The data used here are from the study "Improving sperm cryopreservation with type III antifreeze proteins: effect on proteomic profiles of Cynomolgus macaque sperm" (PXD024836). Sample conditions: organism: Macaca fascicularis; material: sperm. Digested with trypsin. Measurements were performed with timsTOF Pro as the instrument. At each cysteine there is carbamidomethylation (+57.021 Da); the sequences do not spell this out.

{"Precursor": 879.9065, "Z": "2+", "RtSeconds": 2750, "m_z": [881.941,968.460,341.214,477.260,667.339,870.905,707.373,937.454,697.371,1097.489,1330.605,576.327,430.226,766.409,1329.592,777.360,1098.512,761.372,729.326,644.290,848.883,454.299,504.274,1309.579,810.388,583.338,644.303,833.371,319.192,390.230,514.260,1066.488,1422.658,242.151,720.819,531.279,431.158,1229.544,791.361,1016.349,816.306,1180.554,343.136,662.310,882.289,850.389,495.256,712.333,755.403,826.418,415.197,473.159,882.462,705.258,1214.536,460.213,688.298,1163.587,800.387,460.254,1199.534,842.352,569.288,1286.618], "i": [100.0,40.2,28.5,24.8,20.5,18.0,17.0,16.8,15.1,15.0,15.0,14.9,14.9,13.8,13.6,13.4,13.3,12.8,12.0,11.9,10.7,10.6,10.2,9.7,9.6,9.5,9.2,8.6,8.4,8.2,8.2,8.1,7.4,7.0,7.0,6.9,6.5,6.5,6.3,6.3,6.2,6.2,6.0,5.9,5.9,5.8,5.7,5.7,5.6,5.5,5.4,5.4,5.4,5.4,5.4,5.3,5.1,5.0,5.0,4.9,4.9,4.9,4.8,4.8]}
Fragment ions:
504.27,y4
667.34,y5 +Y
766.41,y6 +V
968.46,y8 +SD
1097.49,y9 +E
1329.59,y11 +TM
729.33,y12++ +Q
430.23,b4
531.28,b5 +T
662.31,b6 +M
791.36,b7 +E
720.82,y12-NH3++
777.36,y13-NH3++
644.30,b6-H2O
870.91,parent-H2O++
1330.61,y11 isotope
Interpretation: STLQTMESDVYTEVR
Reliability: 0.99
Modifications: none | Mass error: -8.9 ppm | Matched intensity: 31% | Cleavages seen: 8 of 14 | Order not fixed by the main ion series: S1-L3, S8-D9, T12-R15